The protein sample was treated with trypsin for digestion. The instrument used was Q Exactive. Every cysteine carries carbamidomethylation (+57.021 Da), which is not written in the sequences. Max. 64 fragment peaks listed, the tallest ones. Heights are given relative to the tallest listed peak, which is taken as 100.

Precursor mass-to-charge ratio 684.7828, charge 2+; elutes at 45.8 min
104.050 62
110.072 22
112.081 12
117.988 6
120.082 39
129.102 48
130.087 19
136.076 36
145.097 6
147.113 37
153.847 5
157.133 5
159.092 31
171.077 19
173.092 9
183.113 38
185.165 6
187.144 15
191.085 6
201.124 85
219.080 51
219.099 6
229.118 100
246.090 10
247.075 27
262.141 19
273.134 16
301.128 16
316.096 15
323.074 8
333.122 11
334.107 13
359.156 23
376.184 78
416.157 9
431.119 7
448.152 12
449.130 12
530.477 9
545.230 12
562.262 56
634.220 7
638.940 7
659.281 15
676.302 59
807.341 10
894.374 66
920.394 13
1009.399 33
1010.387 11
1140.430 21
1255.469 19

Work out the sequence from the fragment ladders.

Precursor: m/z 684.7828; charge: 2+; neutral mass: 1367.551 Da.

y series, C-terminal end first, starting from the mass of water plus a proton (19.018):
y1 147.113: +128.095 = K
y2 262.141: +115.028 = D
y3 376.184: +114.043 = N
y4 562.262: +186.078 = W
y5 676.302: +114.040 = N
y6 807.341: +131.039 = M
y7 894.374: +87.033 = S
y8 1009.399: +115.025 = D
y9 1140.430: +131.031 = M
y10 1255.469: +115.039 = D
Step from the final y ion to the whole peptide (MH+): 113.09 = L/I

The matching sequence is IDMDSMNWNDK, which has a calculated mass of 1367.549 Da. The ladders do not distinguish L from I.

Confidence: secure, 99%
Fragment annotation:
104.050 imm(M)
129.102 y1-H2O+
130.087 y1-NH3+
147.113 y1+
159.092 imm(W)
191.085 internal SM-CO
201.124 a2+
219.080 internal SM
229.118 b2+
246.090 internal MN
247.075 internal DM
262.141 y2+
273.134 internal NW-CO
301.128 internal NW
316.096 internal MDS-H2O
333.122 internal SMN
334.107 internal MDS
359.156 y3-NH3+
376.184 y3+
416.157 internal WND
448.152 internal DSMN
449.130 internal DMDS
545.230 y4-NH3+
562.262 y4+
659.281 y5-NH3+
676.302 y5+
807.341 y6+
894.374 y7+
1009.399 y8+
1140.430 y9+
1255.469 y10+